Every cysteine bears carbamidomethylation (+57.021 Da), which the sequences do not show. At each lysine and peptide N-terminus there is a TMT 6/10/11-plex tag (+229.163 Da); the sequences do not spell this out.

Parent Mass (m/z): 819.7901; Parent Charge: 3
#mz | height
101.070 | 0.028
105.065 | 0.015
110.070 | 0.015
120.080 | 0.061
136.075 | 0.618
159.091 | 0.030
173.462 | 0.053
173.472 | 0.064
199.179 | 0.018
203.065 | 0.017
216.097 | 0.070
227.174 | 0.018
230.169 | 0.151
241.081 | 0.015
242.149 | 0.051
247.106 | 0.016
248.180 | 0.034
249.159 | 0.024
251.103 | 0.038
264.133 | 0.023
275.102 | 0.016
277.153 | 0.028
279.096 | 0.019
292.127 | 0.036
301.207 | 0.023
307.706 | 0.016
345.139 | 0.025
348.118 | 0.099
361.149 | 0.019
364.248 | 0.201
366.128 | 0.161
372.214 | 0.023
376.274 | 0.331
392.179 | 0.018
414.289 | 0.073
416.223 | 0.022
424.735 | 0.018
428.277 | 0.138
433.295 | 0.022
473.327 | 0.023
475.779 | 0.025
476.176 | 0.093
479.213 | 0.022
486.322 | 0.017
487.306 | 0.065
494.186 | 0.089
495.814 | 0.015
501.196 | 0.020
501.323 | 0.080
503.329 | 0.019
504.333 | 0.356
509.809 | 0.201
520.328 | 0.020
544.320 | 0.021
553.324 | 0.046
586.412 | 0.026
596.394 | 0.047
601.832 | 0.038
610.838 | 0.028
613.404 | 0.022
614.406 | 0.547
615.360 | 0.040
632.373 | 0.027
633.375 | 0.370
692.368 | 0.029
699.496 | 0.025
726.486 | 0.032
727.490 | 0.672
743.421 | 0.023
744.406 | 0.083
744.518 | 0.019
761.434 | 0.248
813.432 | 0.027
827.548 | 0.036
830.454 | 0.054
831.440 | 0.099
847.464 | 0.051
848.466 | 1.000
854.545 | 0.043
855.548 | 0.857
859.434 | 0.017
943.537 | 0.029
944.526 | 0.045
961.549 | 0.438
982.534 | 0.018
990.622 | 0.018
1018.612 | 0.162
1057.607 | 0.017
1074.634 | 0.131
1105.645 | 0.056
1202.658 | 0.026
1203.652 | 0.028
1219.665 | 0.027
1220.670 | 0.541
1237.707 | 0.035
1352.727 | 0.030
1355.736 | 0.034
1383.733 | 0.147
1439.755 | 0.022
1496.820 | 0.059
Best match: AISLIQYSN[Deamidated]YLISQEQK
Est. probability: 99%
PTMs: deamidation on N9; Molecular formula: C106[13C]8H183N23[15N]2O34; Theoretical neutral mass: 2456.3568 Da; Protein match: Glucoamylase (CTHT_0020730, G0S3E5); Residues: 190-206; Taxon: Chaetomium thermophilum; Neutral mass: 2456.348 Da; Residues whose order the peaks leave open: none
Peak labels:
mz,ion
376.274,y(1) +K
504.333,y(2) +Q
633.375,y(3) +E
761.434,y(4) +Q
848.466,y(5) +S
424.735,y(5)++
961.549,y(6) +I
1074.634,y(7) +L
1237.707,y(8) +Y
1352.727,y(9) +N[Deamidated]
1439.755,y(10) +S
301.207,b(1) +A
414.289,b(2) +I
501.323,b(3) +S
614.406,b(4) +L
727.490,b(5) +I
855.548,b(6) +Q
1018.612,b(7) +Y
1105.645,b(8) +S
1220.670,b(9) +N[Deamidated]
1383.733,b(10) +Y
1496.820,b(11) +L
486.322,y(2)-H2O
487.306,y(2)-NH3
615.360,y(3)-H2O
743.421,y(4)-H2O
744.406,y(4)-NH3
372.214,y(4)-H2O++
830.454,y(5)-H2O
831.440,y(5)-NH3
416.223,y(5)-NH3++
943.537,y(6)-H2O
944.526,y(6)-NH3
1057.607,y(7)-NH3
610.838,y(8)-NH3++
596.394,b(4)-H2O
1202.658,b(9)-H2O
1203.652,b(9)-NH3
473.327,a(3)
586.412,a(4)
699.496,a(5)
827.548,a(6)
990.622,a(7)
1355.736,a(10)
199.179,internal LI-CO
203.065,internal SN[Deamidated]
216.097,internal SQ
227.174,internal LI
242.149,internal IQ
249.159,internal YL-CO
251.103,internal YS
264.133,internal QY-CO
277.153,internal YL
279.096,internal N[Deamidated]Y
292.127,internal QY
345.139,internal SQE
348.118,internal YSN[Deamidated]-H2O
366.128,internal YSN[Deamidated]
392.179,internal N[Deamidated]YL
479.213,internal SN[Deamidated]YL
494.186,internal QYSN[Deamidated]
101.070,imm(Q)
136.075,imm(Y)
230.169,tag ion

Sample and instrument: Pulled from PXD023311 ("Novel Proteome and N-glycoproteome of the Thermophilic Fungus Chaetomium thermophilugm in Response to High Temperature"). The sample derives from Thermochaetoides thermophila. Sample conditions: strain: CGMCC 3.17990; material: mycelium; medium: CCM medium; time: 3 days growth; temperature: 30, 50 and 55 °C mixed in one TMT set; fraction: 12. Protease for the digest: trypsin. Acquired on Q Exactive Plus with HCD.